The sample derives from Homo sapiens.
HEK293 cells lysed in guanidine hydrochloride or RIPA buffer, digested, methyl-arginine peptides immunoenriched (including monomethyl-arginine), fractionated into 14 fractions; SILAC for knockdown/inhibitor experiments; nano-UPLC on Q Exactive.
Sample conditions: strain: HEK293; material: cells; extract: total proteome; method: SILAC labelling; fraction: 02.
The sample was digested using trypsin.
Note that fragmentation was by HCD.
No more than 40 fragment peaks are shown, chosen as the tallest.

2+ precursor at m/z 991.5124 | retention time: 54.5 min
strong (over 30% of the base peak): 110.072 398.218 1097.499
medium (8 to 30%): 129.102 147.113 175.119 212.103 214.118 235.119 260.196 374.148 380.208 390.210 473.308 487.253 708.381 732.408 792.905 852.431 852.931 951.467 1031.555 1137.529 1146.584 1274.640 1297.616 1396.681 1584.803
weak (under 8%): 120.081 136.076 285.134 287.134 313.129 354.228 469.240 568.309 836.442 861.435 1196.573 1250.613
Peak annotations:
398.218 b3
110.072 immonium H
1584.803 y15
1031.555 y9
380.208 b3-H2O
260.196 y2
1274.640 y12
147.113 y1
852.931 y16-H2O++ isotope
1146.584 y10
129.102 y1-H2O
212.103 int PN
1137.529 b11
473.308 y4
708.381 b6
852.431 y16-H2O++
235.119 int HP
792.905 y15++
951.467 b9
214.118 int NV
732.408 y6
374.148 int C(cam)VN
1250.613 b12
861.435 y16++
120.081 immonium F
285.134 int FH
836.442 b8
Proposed peptide: IFHPNVGAN(deam)GEIC(cam)VNVLK
Estimated probability: 99%
Formula: C88H140N24O26S
Monoisotopic mass: 1981.0091 Da
Share of listed intensity explained: 77%
Cleavages seen: 10 of 17
Protein's organism: Homo sapiens
Precursor neutral mass: 1981.010 Da
Residues the ladder does not order: I1-F2, P4-V6, G7-A8, G10-E11, C13-V14, N15-V16